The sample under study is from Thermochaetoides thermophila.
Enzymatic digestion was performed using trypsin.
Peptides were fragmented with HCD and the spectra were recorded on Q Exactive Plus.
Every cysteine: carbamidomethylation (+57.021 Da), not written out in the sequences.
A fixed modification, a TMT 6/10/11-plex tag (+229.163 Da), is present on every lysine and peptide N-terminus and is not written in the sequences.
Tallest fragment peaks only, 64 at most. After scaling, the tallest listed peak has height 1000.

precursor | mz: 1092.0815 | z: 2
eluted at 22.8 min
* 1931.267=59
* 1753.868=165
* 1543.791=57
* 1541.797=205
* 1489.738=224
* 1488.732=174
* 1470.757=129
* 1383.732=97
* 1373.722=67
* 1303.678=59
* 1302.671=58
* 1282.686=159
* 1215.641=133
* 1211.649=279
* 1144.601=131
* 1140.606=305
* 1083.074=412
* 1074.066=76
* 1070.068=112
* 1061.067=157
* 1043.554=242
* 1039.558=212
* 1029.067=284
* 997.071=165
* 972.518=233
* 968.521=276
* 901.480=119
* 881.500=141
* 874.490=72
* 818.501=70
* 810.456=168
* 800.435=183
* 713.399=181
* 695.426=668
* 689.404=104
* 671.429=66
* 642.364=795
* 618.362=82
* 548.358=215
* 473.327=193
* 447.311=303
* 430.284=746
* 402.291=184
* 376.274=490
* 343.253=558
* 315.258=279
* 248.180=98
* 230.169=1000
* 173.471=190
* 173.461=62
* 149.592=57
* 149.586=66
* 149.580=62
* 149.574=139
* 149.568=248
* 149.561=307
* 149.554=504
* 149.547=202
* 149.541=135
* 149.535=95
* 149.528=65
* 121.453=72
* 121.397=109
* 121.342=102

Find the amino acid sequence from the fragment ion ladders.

Converting the precursor at m/z 1092.0815 (2+) to neutral mass gives 2182.148 Da.

y-ion series, C-terminus onward, starting at 19.018 (water plus a proton):
y1 376.274: +357.256 = K(+229.16)
y2 447.311: +71.037 = A
y3 548.358: +101.047 = T
y4 695.426: +147.068 = F
y5 810.456: +115.030 = D
y7 968.521: +158.065 = a gap (could be A + S, or G + T, in either order)
y8 1039.558: +71.037 = A
y9 1140.606: +101.048 = T
y10 1211.649: +71.043 = A
y11 1282.686: +71.037 = A
y12 1383.732: +101.046 = T
y13 1470.757: +87.025 = S
y14 1541.797: +71.040 = A
y16 1753.868: +212.071 = a gap (could be D + P, in either order)
The whole peptide (MH+) lies 429.29 above the last y ion, matching a gap (could be L/I + S, or T + V, after taking off the terminal +229.16, in either order)

b ladder (N-terminus first), start = proton (1.007):
b1 343.253: +342.246 = L/I with the terminal +229.16
b2 430.284: +87.031 = S
b4 642.364: +212.080 = a gap (could be D + P, in either order)
b5 713.399: +71.035 = A
b6 800.435: +87.036 = S
b7 901.480: +101.045 = T
b8 972.518: +71.038 = A
b9 1043.554: +71.036 = A
b10 1144.601: +101.047 = T
b11 1215.641: +71.040 = A
b12 1302.671: +87.030 = S
b ion 1488.732: +186.061 = a gap (could be W, or A + D, or E + G, in either order)

Between the cleavages of b 1302.671 and y 810.456, by the precursor mass: 71.04 = A

Together the steps give LS[gap 212.080]ASTAATASADFTAK, with each open stretch written as its mass. Each L may be isoleucine.

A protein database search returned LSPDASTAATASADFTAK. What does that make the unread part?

212.080: PD, 212.080 by calculation
The whole peptide comes to 2182.152 Da, against 2182.148 measured.

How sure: almost certain, 99%
Peak labels: 230.169 cleaved tag; 315.258 a(1); 343.253 b(1); 376.274 y(1); 402.291 a(2); 430.284 b(2); 447.311 y(2); 548.358 y(3); 642.364 b(4); 695.426 y(4); 713.399 b(5); 800.435 b(6); 810.456 y(5); 901.480 b(7); 968.521 y(7); 972.518 b(8); 1039.558 y(8); 1043.554 b(9); 1083.074 precursor-H2O 2+; 1140.606 y(9); 1144.601 b(10); 1211.649 y(10); 1215.641 b(11); 1282.686 y(11); 1302.671 b(12); 1303.678 b(12) 13C; 1383.732 y(12); 1470.757 y(13); 1488.732 b(14); 1489.738 b(14) 13C; 1541.797 y(14); 1753.868 y(16)